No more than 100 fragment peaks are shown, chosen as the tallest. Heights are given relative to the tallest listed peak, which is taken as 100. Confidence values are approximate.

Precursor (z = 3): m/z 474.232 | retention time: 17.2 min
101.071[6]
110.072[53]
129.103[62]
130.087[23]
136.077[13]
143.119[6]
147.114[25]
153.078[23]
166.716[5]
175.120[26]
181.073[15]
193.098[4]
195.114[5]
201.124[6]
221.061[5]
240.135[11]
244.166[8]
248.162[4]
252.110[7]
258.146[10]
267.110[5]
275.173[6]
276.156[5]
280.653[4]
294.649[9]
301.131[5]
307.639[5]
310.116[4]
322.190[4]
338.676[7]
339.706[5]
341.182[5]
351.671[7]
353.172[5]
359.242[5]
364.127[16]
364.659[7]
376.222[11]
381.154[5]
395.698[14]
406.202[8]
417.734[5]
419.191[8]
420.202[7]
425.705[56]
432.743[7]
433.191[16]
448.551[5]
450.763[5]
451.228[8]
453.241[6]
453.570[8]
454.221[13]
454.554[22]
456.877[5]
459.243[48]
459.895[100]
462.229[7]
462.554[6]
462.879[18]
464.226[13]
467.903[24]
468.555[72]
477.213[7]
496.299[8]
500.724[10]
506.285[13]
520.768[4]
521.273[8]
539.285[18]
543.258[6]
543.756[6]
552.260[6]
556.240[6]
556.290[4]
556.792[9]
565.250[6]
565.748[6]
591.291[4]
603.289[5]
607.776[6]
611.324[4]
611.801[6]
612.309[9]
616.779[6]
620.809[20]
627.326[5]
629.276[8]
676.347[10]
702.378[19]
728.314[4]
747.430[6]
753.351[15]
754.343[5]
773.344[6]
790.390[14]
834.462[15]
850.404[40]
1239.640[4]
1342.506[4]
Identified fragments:
mz,ion
101.071,Q immonium
110.072,H immonium
129.103,y1-H2O
130.087,y1-NH3
136.077,Y immonium
147.114,y1
153.078,a1
181.073,b1
258.146,y2-NH3
275.173,y2
310.116,b2
322.190,int. ALH
338.676,y5^2
364.659,b6-NH3^2
376.222,y3
381.154,b3
395.698,y6^2
433.191,b7-NH3^2
464.226,y7^2
468.555,parent-NH3^3
520.768,y8^2
521.273,y4-H2O
539.285,y4
556.290,y9^2
565.250,b9-NH3^2
565.748,b9-NH3^2 isotope
611.801,y10-H2O^2
612.309,y10-H2O^2 isotope
620.809,y10^2
629.276,b10-NH3^2
676.347,y5
728.314,b6-NH3
790.390,y6
Candidates, best first:
- [Carbamyl]-HEALHNHYTQK (99%)
PTMs: carbamylation on the N-terminus
Theoretical neutral mass: 1419.6644 Da
Share of listed intensity explained: 41%
Precursor neutral mass: 1419.674 Da
Order not shown by the fragments: none

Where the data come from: The sample derives from Homo sapiens. The sample: clinical group: histologically normal; time: adult; material: heart; extract: basic reversed-phase peptide fractionation; method: basic reversed-phase fractionation, LTQ Orbitrap Velos; fraction: 25. Spectra were acquired by HCD fragmentation.